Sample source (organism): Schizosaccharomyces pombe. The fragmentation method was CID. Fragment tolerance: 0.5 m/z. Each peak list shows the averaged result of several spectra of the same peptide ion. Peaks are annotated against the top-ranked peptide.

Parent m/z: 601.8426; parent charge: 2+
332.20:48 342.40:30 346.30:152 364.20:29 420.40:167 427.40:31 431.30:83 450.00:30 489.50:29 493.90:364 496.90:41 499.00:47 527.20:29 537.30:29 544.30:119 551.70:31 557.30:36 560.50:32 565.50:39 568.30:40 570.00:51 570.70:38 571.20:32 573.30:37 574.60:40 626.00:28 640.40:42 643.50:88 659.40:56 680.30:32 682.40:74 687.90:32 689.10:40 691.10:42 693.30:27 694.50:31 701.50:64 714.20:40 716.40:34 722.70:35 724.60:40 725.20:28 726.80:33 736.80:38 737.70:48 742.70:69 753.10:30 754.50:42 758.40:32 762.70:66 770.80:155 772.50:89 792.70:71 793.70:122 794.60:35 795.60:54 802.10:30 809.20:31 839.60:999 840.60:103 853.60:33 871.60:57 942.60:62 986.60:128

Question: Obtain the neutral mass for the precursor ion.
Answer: Neutral mass = 2 × (m/z − 1.00728) = 1201.671 Da.

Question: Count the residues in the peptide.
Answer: The peptide is 11 residues long.

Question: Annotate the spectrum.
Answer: y3 +ANK (332.20), y4 +V (431.30), y6 +VL (643.50), y8 +PV (839.60), y8++ (420.40), y9 +F (986.60), y9++ (493.90), b3 +DTF (364.20), b6 +PVV (659.40), b7 +L (772.50), b8 +V (871.60), b9 +A (942.60), b3-H2O (346.30), b7-H2O (754.50), b8-H2O (853.60), y5 or y10++ (544.30), y8 isotope (840.60)

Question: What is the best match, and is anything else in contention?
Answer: DTFPVVLVANK 99%

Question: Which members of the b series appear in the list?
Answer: b3, b6, b7, b8 and b9.